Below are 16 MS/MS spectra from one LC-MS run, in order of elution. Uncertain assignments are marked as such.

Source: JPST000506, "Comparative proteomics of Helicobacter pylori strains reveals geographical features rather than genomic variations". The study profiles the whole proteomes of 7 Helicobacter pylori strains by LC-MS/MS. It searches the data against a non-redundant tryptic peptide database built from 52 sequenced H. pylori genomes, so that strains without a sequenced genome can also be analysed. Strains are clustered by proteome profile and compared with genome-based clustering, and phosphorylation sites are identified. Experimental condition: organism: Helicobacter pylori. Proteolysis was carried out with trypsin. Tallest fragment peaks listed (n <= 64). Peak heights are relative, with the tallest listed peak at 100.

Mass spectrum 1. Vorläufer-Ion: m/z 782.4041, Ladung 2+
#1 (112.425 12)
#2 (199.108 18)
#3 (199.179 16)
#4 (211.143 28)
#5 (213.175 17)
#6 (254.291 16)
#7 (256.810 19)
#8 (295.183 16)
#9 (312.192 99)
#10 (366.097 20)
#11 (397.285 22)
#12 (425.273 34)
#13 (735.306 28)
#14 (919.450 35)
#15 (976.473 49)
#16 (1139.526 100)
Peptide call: TPLLYGGSVN(deam)TQNAK
Posterior probability: 45%
Other possibilities: TPLLYGGSVNTQN(deam)AK (prob. 25%); TPLLYGGSVNTQ(deam)NAK (prob. 10%); another sequence or form (prob. 20%)
Labelled peaks (first sequence):
* 199.108 = b2
* 211.143 = internal-PL
* 312.192 = b3
* 425.273 = b4
* 919.450 = y9
* 976.473 = y10
* 1139.526 = y11

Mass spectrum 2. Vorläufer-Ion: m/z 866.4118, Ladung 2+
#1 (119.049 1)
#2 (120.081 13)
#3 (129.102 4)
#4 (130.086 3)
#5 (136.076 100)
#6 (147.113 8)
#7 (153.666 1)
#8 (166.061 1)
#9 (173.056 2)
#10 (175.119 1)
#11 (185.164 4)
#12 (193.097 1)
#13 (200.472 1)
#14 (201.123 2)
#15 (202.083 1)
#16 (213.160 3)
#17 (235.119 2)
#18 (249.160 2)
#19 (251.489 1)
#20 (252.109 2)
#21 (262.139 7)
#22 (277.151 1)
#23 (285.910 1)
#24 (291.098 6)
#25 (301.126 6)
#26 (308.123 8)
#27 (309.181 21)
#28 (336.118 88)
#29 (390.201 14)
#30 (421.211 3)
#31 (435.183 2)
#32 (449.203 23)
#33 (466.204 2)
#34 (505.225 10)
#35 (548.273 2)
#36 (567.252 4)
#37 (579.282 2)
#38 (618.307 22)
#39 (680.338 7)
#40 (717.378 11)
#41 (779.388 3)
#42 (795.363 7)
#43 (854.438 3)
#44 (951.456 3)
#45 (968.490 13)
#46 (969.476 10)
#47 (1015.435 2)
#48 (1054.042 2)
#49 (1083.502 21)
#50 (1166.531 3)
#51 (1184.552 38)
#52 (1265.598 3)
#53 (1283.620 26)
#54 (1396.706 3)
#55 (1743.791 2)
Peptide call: DGYIVTN(deam)NHVIDGADK
Posterior probability: 85%
Other possibilities: DGYIVTNN(deam)HVIDGADK (prob. 15%)
Labelled peaks (first sequence):
* 129.102 = y1-H2O
* 130.086 = y1-NH3
* 136.076 = immonium Y
* 147.113 = y1
* 173.056 = b2
* 185.164 = internal-IV-CO
* 201.123 = internal-VT
* 213.160 = internal-IV
* 252.109 = internal-NH
* 262.139 = y2
* 308.123 = a3
* 336.118 = b3
* 390.201 = y4
* 421.211 = a4
* 449.203 = b4
* 466.204 = internal-N(deam)NHV
* 505.225 = y5
* 548.273 = b5
* 618.307 = y6
* 717.378 = y7
* 854.438 = y8
* 951.456 = y9-NH3
* 1083.502 = y10
* 1166.531 = y11-H2O
* 1184.552 = y11
* 1265.598 = y12-H2O
* 1283.620 = y12
* 1396.706 = y13

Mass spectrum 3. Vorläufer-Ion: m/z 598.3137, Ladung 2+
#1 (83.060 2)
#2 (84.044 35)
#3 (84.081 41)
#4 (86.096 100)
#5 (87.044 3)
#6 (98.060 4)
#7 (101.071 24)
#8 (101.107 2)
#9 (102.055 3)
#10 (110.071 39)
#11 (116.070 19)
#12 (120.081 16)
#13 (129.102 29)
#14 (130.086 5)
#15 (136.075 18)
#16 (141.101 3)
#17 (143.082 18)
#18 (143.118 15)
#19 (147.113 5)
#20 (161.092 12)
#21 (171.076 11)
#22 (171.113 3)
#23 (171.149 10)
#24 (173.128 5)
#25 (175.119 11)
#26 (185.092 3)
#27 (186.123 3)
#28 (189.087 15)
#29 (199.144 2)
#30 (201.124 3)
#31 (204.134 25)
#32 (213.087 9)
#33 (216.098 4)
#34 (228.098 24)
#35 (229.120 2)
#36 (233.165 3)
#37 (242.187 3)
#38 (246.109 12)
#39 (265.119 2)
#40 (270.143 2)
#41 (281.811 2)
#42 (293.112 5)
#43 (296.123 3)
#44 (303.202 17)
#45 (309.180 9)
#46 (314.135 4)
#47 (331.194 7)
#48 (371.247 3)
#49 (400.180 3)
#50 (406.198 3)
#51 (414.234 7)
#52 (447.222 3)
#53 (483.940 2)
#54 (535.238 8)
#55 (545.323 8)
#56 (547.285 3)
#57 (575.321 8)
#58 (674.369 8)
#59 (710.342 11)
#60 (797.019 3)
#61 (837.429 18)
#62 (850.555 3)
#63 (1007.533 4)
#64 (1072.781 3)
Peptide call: STGIYEIE(cam)VK
Posterior probability: 20%
Other possibilities: STGIYEIEVK(cam) (prob. 15%); another sequence or form (prob. 65%)
Labelled peaks (first sequence):
* 84.044 = immonium E-H2O
* 84.081 = immonium K-NH3
* 86.096 = immonium L/I
* 101.107 = immonium K
* 102.055 = immonium E
* 129.102 = y1-H2O
* 130.086 = y1-NH3
* 136.075 = immonium Y
* 147.113 = y1
* 161.092 = a2
* 171.076 = b2-H2O
* 189.087 = b2
* 228.098 = b3-H2O
* 246.109 = b3
* 406.198 = internal-IYE
* 414.234 = y3-H2O
* 545.323 = y4
* 674.369 = y5
* 837.429 = y6
* 1007.533 = y8

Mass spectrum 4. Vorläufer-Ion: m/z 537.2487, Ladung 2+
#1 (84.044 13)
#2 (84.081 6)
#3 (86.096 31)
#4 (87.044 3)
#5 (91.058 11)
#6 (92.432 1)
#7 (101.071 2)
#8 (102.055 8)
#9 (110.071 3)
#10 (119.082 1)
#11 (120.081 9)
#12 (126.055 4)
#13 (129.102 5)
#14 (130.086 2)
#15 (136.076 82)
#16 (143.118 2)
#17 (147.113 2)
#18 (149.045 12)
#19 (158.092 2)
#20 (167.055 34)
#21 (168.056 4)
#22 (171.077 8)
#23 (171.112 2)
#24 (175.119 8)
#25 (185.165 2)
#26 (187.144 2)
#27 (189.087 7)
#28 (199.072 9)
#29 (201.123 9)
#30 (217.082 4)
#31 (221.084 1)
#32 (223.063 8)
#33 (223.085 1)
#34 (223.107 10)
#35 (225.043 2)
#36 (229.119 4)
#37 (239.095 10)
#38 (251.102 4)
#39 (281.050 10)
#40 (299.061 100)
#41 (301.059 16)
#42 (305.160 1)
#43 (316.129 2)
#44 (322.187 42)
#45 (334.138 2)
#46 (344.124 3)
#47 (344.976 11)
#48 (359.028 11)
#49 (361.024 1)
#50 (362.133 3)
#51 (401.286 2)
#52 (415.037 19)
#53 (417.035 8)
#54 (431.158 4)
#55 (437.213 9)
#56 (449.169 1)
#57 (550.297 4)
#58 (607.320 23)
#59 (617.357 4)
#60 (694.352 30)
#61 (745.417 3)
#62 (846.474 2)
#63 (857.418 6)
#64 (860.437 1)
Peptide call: ESYSGLDFR
Posterior probability: 99%
Labelled peaks:
* 84.044 = immonium E-H2O
* 86.096 = immonium L/I
* 102.055 = a1
* 120.081 = immonium F
* 136.076 = immonium Y
* 143.118 = internal-GL-CO
* 158.092 = y1-NH3
* 171.112 = internal-GL
* 175.119 = y1
* 189.087 = a2
* 199.072 = b2-H2O
* 201.123 = internal-LD-CO
* 217.082 = b2
* 223.107 = internal-SY-CO
* 229.119 = internal-LD
* 251.102 = internal-SY
* 305.160 = y2-NH3
* 322.187 = y2
* 362.133 = b3-H2O
* 437.213 = y3
* 449.169 = b4-H2O
* 550.297 = y4
* 607.320 = y5
* 694.352 = y6
* 857.418 = y7

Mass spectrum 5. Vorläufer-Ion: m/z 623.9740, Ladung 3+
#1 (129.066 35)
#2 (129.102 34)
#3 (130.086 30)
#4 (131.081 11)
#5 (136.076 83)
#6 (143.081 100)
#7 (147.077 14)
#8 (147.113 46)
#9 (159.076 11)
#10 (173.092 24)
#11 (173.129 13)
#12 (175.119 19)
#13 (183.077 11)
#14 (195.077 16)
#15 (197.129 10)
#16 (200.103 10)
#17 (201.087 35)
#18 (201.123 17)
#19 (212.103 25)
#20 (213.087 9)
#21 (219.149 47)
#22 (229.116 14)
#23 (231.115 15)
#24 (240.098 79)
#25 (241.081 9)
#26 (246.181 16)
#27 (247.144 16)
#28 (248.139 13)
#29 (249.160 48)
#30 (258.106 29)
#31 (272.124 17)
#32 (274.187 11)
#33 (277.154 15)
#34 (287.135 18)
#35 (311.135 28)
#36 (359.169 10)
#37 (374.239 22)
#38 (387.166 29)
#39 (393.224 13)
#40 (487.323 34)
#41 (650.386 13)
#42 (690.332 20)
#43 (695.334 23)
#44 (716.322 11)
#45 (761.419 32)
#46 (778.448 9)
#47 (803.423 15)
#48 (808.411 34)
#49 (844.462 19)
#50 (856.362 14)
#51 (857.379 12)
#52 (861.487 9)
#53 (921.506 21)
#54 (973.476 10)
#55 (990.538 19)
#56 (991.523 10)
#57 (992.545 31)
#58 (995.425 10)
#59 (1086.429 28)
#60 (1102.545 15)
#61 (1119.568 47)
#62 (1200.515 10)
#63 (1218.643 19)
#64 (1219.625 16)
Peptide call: AAEQFVEE(cam)MQYLGAVK
Posterior probability: 20%
Other possibilities: AAEQFVEEM(cam)QYLGAVK (prob. 20%); AAEQFVE(cam)EMQYLGAVK (prob. 20%); another sequence or form (prob. 40%)
Labelled peaks (first sequence):
* 129.102 = y1-H2O
* 130.086 = y1-NH3
* 136.076 = immonium Y
* 143.081 = b2
* 147.113 = y1
* 246.181 = y2
* 272.124 = b3
* 374.239 = y4
* 487.323 = y5
* 650.386 = y6
* 761.419 = y7-NH3
* 778.448 = y7

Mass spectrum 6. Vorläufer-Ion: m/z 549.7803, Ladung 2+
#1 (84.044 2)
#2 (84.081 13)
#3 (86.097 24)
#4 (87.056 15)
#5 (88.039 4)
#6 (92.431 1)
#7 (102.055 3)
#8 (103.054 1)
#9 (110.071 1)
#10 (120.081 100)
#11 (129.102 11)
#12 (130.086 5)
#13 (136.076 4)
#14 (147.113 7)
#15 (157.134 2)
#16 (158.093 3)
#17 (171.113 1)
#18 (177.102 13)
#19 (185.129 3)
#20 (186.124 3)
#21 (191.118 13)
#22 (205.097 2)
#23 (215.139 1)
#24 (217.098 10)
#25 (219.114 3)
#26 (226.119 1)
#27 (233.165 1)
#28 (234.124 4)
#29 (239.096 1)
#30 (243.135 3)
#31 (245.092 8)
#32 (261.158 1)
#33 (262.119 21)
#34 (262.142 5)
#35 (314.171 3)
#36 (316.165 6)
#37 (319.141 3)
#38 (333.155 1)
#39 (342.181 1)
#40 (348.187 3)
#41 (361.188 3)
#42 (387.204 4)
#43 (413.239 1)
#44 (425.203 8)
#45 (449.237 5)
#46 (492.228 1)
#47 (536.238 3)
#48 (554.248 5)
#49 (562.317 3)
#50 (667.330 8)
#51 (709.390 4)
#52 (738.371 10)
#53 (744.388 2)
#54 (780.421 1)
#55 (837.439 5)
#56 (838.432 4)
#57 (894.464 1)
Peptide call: GFNAFITSNK
Posterior probability: 95%
Labelled peaks:
* 84.081 = immonium K-NH3
* 86.097 = immonium L/I
* 87.056 = immonium N
* 120.081 = immonium F
* 129.102 = y1-H2O
* 130.086 = y1-NH3
* 147.113 = y1
* 177.102 = a2
* 191.118 = internal-AF-CO
* 205.097 = b2
* 215.139 = internal-IT
* 219.114 = internal-AF
* 261.158 = y2
* 319.141 = b3
* 333.155 = internal-FNA
* 348.187 = y3
* 449.237 = y4
* 562.317 = y5
* 709.390 = y6
* 780.421 = y7
* 894.464 = y8
Further peaks fit a co-eluting peptide: FNVALEYDK (2+, m/z 549.78): b2 262.119, y2 262.142, b3 361.188, y3 425.203, y4 554.248, y5 667.330, y6 738.371, y7 837.439

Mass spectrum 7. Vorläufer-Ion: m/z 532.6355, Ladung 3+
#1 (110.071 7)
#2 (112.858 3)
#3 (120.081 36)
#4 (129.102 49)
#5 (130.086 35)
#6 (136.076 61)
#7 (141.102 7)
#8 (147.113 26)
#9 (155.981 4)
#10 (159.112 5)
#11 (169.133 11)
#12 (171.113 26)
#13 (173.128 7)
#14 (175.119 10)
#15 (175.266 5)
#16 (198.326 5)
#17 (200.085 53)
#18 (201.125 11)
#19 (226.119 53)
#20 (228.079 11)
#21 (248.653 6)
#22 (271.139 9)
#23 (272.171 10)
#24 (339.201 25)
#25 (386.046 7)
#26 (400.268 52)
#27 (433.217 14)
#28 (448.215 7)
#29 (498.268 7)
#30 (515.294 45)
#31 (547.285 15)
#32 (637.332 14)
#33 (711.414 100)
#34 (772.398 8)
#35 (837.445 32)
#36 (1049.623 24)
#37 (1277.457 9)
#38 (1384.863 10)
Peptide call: LGVNYPQIPVN(deam)KPR
Posterior probability: 95%
Labelled peaks:
* 136.076 = immonium Y
* 171.113 = b2
* 175.119 = y1
* 226.119 = internal-PQ
* 271.139 = internal-GVN
* 272.171 = y2
* 339.201 = internal-PQI
* 400.268 = y3
* 498.268 = y4-NH3
* 515.294 = y4
* 547.285 = b5
* 711.414 = y6
* 772.398 = b7

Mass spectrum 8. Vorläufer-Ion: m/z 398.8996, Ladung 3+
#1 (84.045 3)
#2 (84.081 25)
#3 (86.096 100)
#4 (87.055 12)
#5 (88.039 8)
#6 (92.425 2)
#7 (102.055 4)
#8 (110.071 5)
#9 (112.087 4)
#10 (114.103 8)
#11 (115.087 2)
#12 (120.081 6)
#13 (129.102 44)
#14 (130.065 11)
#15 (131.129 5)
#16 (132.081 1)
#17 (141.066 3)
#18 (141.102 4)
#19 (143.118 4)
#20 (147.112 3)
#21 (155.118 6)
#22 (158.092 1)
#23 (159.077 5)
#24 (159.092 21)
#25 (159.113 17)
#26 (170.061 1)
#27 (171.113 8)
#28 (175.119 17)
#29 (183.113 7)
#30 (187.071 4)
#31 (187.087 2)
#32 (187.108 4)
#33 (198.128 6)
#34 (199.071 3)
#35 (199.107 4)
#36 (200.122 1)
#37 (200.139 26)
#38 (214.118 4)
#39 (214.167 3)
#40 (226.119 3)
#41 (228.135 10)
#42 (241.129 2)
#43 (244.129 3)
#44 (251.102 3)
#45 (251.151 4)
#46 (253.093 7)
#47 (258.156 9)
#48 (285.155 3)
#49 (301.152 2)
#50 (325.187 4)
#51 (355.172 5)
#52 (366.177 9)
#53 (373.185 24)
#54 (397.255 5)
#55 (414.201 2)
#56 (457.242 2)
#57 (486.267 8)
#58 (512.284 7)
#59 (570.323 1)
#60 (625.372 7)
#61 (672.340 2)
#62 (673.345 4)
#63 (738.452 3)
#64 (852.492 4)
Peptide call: (cam)-VSVNILDHIK
Posterior probability: 70%
Other possibilities: another sequence or form (prob. 30%)
Labelled peaks:
* 84.081 = immonium K-NH3
* 86.096 = immonium L/I
* 87.055 = immonium N
* 88.039 = immonium D
* 110.071 = immonium H
* 129.102 = a1
* 147.112 = y1
* 226.119 = b2-H2O
* 244.129 = b2
* 301.152 = internal-SVN
* 325.187 = b3-H2O
* 366.177 = internal-LDH
* 397.255 = y3
* 457.242 = b4
* 512.284 = y4
* 570.323 = b5
* 625.372 = y5
* 738.452 = y6
* 852.492 = y7

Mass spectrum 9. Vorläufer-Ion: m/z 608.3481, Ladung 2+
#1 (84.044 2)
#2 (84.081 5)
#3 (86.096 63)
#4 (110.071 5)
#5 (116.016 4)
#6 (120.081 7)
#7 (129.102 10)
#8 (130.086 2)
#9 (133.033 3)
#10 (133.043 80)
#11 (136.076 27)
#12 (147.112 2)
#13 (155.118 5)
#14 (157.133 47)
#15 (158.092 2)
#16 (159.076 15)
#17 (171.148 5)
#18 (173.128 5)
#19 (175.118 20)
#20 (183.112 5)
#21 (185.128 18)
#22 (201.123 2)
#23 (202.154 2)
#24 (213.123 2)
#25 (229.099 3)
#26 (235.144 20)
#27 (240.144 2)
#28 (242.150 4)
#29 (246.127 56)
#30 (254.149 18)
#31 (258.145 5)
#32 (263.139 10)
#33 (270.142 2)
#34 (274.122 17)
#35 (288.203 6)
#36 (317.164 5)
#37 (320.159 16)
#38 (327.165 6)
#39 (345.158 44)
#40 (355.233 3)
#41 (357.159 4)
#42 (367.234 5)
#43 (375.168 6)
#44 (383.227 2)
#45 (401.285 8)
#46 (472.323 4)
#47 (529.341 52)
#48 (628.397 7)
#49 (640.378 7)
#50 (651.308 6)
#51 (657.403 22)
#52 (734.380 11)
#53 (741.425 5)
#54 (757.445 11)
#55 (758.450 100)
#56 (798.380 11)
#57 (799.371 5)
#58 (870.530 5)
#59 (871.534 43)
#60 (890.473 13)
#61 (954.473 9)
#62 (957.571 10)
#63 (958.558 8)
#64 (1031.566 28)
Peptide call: ALC(cam)ITQGALLR
Posterior probability: 99%
Labelled peaks:
* 84.044 = immonium Q-NH3
* 86.096 = immonium L/I
* 133.043 = immonium C(cam)
* 157.133 = a2
* 158.092 = y1-NH3
* 175.118 = y1
* 185.128 = b2
* 242.150 = internal-GAL
* 246.127 = internal-LC(cam)-CO
* 274.122 = internal-LC(cam)
* 288.203 = y2
* 317.164 = a3
* 345.158 = b3
* 355.233 = internal-GALL
* 357.159 = internal-C(cam)IT-H2O
* 375.168 = internal-C(cam)IT
* 401.285 = y3
* 472.323 = y4
* 529.341 = y5
* 640.378 = y6-NH3
* 657.403 = y6
* 741.425 = y7-NH3
* 758.450 = y7
* 798.380 = b8-NH3
* 871.534 = y8
* 1031.566 = y9

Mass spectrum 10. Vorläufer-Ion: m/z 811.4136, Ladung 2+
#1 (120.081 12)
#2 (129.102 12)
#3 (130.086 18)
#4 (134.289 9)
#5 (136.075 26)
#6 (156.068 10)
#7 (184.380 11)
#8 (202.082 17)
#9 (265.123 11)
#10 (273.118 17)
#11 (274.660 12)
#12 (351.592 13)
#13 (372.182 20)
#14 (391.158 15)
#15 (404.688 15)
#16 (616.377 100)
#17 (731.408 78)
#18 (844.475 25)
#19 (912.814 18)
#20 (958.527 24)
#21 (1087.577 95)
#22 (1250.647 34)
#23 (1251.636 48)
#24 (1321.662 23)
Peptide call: VSNAYENLN(deam)NLLTR
Posterior probability: 95%
Labelled peaks:
* 136.075 = immonium Y
* 202.082 = internal-SN
* 273.118 = internal-SNA
* 372.182 = b4
* 616.377 = y5
* 731.408 = y6
* 844.475 = y7
* 958.527 = y8
* 1087.577 = y9
* 1250.647 = y10
* 1321.662 = y11

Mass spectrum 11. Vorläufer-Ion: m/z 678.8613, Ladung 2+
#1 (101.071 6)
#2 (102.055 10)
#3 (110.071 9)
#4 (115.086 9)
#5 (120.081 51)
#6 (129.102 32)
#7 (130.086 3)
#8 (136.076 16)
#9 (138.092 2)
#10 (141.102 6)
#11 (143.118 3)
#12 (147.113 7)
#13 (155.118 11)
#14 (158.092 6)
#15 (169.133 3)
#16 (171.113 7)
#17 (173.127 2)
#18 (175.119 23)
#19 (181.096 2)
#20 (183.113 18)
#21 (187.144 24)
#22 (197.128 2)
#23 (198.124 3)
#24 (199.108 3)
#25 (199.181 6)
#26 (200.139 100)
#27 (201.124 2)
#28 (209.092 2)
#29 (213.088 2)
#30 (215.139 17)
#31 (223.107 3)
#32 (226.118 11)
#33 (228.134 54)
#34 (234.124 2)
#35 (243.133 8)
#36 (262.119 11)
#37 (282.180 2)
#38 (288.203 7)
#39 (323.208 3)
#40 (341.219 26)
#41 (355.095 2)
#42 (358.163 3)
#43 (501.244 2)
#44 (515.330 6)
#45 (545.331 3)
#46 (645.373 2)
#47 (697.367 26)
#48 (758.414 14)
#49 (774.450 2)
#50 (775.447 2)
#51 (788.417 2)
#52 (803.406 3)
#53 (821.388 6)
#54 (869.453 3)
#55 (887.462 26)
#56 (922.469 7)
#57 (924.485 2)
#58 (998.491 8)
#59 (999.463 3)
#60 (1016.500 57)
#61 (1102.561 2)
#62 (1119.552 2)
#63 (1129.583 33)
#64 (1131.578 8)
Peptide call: unidentified

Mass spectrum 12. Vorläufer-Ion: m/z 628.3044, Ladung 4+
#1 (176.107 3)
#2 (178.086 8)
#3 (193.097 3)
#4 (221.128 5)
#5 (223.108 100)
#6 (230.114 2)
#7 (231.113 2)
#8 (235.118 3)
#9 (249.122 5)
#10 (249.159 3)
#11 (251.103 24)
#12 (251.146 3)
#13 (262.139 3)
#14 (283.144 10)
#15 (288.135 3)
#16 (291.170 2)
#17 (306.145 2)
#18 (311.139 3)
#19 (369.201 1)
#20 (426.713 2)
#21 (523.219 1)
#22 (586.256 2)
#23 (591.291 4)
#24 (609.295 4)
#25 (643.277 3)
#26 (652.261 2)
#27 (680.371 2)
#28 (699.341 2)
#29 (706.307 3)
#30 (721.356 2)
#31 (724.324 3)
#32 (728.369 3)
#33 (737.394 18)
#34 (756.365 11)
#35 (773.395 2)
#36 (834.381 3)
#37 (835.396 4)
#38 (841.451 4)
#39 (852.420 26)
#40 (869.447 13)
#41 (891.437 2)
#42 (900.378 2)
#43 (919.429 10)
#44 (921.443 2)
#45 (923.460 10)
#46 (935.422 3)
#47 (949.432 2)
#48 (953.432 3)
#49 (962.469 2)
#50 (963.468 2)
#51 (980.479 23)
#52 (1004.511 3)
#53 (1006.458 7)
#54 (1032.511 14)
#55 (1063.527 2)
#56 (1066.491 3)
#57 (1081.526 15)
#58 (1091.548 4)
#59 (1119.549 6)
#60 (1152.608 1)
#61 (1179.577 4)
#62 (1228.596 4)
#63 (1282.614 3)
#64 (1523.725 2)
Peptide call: SYLGNREEGLYFTGAN(deam)GYRVDK
Posterior probability: 99%
Labelled peaks:
* 221.128 = internal-FT-CO
* 223.108 = a2
* 230.114 = internal-TGA
* 231.113 = internal-FT-H2O
* 249.122 = internal-FT
* 251.103 = b2
* 262.139 = y2
* 283.144 = internal-YF-CO
* 288.135 = internal-FTG-H2O
* 306.145 = internal-FTG
* 311.139 = internal-YF
* 369.201 = y6++
* 426.713 = y7++
* 680.371 = y5
* 737.394 = y6
* 835.396 = y7-NH3
* 852.420 = y7
* 921.443 = a8
* 923.460 = y8
* 949.432 = b8
* 962.469 = y9-H2O
* 963.468 = y9-H2O isotope
* 980.479 = y9
* 1006.458 = b9
* 1066.491 = b19-H2O++
* 1081.526 = y10
* 1091.548 = a10
* 1119.549 = b10
* 1228.596 = y11
* 1282.614 = b11

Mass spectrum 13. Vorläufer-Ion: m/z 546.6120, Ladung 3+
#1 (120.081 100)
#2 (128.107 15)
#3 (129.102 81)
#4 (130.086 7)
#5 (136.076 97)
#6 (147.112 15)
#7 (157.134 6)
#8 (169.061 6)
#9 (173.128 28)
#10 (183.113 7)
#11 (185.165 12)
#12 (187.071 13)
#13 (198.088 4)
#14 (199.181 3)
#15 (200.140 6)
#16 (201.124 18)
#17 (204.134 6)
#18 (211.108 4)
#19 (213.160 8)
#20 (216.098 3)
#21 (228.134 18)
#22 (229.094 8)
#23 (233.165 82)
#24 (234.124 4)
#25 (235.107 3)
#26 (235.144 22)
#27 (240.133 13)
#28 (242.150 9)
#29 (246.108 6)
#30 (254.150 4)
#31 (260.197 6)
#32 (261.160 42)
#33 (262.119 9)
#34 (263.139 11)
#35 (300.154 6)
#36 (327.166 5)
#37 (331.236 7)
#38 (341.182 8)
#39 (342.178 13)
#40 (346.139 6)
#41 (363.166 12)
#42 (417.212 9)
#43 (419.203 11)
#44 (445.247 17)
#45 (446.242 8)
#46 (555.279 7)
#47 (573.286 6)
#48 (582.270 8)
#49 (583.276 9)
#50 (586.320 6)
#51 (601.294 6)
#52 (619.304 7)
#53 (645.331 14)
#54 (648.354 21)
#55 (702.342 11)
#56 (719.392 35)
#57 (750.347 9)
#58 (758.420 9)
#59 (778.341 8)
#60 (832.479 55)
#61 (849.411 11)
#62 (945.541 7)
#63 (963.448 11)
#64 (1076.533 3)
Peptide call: EGLYVLNVMSSPGSGK
Posterior probability: 75%
Other possibilities: another sequence or form (prob. 25%)
Labelled peaks:
* 129.102 = y1-H2O
* 130.086 = y1-NH3
* 136.076 = immonium Y
* 147.112 = y1
* 169.061 = b2-H2O
* 187.071 = b2
* 204.134 = y2
* 300.154 = b3
* 601.294 = y7-H2O
* 619.304 = y7
* 750.347 = y8
* 849.411 = y9
* 963.448 = y10
* 1076.533 = y11

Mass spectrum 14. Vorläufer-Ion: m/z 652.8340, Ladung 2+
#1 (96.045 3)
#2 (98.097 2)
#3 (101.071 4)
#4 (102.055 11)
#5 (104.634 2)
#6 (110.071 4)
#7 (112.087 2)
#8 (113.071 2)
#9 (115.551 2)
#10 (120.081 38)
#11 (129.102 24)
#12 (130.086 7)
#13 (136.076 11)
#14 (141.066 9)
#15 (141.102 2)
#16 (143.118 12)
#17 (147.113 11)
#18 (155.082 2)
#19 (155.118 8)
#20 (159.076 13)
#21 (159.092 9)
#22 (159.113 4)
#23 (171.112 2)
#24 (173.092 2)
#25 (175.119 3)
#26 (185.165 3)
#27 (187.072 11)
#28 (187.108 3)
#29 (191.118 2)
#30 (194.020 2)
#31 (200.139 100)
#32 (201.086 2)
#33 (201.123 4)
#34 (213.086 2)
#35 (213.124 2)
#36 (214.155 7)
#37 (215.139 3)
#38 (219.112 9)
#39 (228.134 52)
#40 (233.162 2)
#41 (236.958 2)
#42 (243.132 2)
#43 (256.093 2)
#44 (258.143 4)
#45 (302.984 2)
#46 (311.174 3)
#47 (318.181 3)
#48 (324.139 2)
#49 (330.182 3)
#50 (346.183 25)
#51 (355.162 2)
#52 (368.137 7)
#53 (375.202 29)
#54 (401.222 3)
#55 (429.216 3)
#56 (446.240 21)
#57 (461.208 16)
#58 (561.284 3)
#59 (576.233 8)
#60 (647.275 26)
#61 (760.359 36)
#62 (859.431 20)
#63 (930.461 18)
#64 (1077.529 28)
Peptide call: (cam)-GLFAVIADDNGR
Posterior probability: 70%
Other possibilities: another sequence or form (prob. 30%)
Labelled peaks:
* 112.087 = immonium R-NH3
* 120.081 = immonium F
* 143.118 = internal-AV-CO
* 159.076 = internal-AD-CO
* 171.112 = internal-AV
* 175.119 = y1
* 187.072 = internal-AD
* 191.118 = internal-FA-CO
* 200.139 = a2
* 219.112 = internal-FA
* 228.134 = b2
* 318.181 = internal-FAV
* 324.139 = y6++
* 346.183 = y3
* 375.202 = b3
* 446.240 = b4
* 461.208 = y4
* 576.233 = y5
* 647.275 = y6
* 760.359 = y7
* 859.431 = y8
* 930.461 = y9
* 1077.529 = y10

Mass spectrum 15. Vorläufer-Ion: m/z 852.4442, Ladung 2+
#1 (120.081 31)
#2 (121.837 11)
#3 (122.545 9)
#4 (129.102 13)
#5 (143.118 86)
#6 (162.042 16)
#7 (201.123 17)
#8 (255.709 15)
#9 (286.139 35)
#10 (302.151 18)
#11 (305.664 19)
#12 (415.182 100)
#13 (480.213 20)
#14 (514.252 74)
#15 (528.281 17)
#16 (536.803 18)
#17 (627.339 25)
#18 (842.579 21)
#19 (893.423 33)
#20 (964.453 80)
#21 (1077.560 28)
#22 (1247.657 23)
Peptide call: (cam)-IDEVLIAPVEYEEK
Posterior probability: 35%
Other possibilities: another sequence or form (prob. 65%)
Labelled peaks:
* 129.102 = y1-H2O
* 143.118 = a1
* 286.139 = b2
* 415.182 = b3
* 514.252 = b4
* 627.339 = b5
* 893.423 = y7
* 964.453 = y8
* 1077.560 = y9

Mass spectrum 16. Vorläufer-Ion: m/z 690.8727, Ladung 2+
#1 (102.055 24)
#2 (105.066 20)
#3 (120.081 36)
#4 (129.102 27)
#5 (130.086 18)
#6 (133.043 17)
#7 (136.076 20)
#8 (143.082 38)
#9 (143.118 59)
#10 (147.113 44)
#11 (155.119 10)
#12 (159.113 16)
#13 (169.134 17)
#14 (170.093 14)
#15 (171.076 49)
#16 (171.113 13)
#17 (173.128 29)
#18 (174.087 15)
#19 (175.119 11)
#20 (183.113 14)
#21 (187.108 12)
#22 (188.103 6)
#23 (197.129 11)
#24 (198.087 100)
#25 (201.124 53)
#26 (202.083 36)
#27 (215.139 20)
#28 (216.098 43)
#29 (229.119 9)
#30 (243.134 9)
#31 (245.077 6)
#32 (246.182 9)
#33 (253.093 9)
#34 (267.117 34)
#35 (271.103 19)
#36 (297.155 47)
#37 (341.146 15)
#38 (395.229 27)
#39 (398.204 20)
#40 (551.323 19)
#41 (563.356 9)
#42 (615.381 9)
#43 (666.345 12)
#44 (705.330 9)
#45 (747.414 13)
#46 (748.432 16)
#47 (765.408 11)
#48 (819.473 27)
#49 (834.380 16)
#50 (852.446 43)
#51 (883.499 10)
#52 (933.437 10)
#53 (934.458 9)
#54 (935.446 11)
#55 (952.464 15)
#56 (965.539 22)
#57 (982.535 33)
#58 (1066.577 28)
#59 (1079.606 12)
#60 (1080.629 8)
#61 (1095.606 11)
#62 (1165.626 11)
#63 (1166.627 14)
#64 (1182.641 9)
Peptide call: (cam)-GTVTLSVDGVTFK
Posterior probability: 65%
Other possibilities: another sequence or form (prob. 35%)
Labelled peaks:
* 120.081 = immonium F
* 129.102 = y1-H2O
* 130.086 = y1-NH3
* 147.113 = y1
* 188.103 = a2
* 198.087 = b2-H2O
* 216.098 = b2
* 297.155 = b3-H2O
* 395.229 = y3
* 398.204 = b4-H2O
* 551.323 = y5
* 666.345 = y6
* 765.408 = y7
* 852.446 = y8
* 965.539 = y9
* 1066.577 = y10